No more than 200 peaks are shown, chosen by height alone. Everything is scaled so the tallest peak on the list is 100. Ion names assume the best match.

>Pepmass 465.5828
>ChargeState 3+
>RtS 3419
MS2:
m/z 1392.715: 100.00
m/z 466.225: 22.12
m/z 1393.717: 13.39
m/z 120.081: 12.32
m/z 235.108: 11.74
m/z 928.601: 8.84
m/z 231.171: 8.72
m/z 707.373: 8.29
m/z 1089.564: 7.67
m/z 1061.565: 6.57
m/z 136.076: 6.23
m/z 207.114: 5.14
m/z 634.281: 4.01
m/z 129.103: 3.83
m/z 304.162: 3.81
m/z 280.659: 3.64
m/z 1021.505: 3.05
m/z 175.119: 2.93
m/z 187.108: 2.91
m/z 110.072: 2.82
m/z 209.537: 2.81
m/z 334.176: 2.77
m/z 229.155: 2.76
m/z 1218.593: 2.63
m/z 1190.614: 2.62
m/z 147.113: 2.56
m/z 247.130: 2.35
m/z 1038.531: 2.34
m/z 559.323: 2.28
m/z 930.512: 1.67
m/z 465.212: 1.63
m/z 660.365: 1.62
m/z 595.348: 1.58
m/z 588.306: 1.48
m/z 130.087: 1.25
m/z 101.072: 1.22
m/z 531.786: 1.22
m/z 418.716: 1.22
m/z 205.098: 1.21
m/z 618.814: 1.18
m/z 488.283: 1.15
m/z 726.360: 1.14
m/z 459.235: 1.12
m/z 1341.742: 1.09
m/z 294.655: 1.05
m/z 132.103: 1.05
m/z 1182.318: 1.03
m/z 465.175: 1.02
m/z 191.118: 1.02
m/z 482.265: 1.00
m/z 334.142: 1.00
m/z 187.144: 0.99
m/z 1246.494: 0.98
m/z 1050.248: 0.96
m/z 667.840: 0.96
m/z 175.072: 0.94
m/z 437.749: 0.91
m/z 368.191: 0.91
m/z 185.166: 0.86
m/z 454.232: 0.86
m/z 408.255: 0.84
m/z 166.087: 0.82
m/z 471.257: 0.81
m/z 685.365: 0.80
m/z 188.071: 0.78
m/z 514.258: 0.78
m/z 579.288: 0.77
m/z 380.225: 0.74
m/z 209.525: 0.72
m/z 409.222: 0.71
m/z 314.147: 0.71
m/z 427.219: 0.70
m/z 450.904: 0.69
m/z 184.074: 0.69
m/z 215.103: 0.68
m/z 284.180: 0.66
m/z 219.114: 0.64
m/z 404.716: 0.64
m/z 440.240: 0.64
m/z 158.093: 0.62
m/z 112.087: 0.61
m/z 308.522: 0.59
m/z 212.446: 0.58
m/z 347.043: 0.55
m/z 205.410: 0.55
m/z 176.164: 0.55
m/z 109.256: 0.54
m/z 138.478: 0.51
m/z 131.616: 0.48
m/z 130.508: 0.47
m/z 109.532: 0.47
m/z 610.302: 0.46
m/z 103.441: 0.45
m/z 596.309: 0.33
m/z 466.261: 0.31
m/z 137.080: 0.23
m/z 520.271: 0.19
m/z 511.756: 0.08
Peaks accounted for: 147.11 = y_1; 488.28 = y_4; 559.32 = y_5; 660.37 = y_6; 588.31 = b_4; 294.66 = b_4(2+); 368.19 = b_5(2+); 418.72 = b_6(2+); 454.23 = b_7(2+); 1021.51 = b_8; 129.10 = y_1-18; 130.09 = y_1-17; 229.16 = y_2-17; 471.26 = y_4-17; 101.07 = imm(Q); 110.07 = imm(H); 112.09 = imm(R-17); 120.08 = imm(F)
Likeliest peptide: HRFFFTANQVK
Match probability: 90%
Competing matches: none close
Mods: none
Formula: C66H95N19O15
Cleavages seen: 6 of 10
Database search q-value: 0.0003
Protein match: U6 snRNA phosphodiesterase 1 (USB1, Q9BQ65)
Species: Homo sapiens
Neutral mass: 1393.727 Da

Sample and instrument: The sample was sourced from Homo sapiens. Conditions of this sample: material: lung tumor tissue; clinical group: non-small cell lung carcinoma; extract: MHC class I immunoprecipitation (W6/32), eluted peptides. Measurement was carried out with no protease digestion. The instrument used was orbitrap.